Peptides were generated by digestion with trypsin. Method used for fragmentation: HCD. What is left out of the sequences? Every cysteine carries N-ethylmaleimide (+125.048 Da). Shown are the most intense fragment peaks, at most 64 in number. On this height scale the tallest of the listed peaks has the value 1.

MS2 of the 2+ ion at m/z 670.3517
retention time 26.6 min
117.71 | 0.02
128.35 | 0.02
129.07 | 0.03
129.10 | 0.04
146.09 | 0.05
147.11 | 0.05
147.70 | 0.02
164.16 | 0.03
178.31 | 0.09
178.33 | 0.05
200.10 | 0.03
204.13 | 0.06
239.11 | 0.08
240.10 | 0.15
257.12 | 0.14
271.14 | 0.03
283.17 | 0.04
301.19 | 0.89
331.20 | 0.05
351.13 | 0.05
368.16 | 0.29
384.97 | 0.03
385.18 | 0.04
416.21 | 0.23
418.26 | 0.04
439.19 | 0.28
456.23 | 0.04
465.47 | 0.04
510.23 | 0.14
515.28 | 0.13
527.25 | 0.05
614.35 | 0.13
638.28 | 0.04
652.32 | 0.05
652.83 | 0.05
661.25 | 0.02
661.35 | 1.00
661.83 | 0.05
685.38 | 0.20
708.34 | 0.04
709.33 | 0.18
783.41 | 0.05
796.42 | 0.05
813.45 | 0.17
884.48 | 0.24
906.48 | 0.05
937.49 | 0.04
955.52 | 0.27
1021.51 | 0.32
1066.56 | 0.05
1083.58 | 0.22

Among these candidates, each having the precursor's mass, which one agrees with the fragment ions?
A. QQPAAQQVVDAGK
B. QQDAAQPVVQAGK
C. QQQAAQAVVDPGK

QQQAAQAVVDPGK, candidate C. b and y ions matched to peaks: 4 for A, 5 for B and 15 for C.

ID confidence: high
Peak annotations: {"129.10": "y1-H2O", "147.11": "y1", "200.10": "int QA", "204.13": "y2", "239.11": "b2-H2O", "240.10": "b2-NH3", "257.12": "b2", "271.14": "int QAA", "283.17": "y3-H2O", "301.19": "y3", "368.16": "b3-NH3", "385.18": "b3", "416.21": "y4", "439.19": "b4-NH3", "456.23": "b4", "510.23": "b5-NH3", "515.28": "y5", "527.25": "b5", "614.35": "y6", "638.28": "b6-NH3", "661.35": "parent-H2O++", "661.83": "parent-NH3++", "685.38": "y7", "708.34": "b7-H2O", "709.33": "b7-NH3", "796.42": "y8-NH3", "813.45": "y8", "884.48": "y9", "906.48": "b9-H2O", "937.49": "y10-H2O", "955.52": "y10", "1021.51": "b10-H2O", "1066.56": "y11-NH3", "1083.58": "y11"}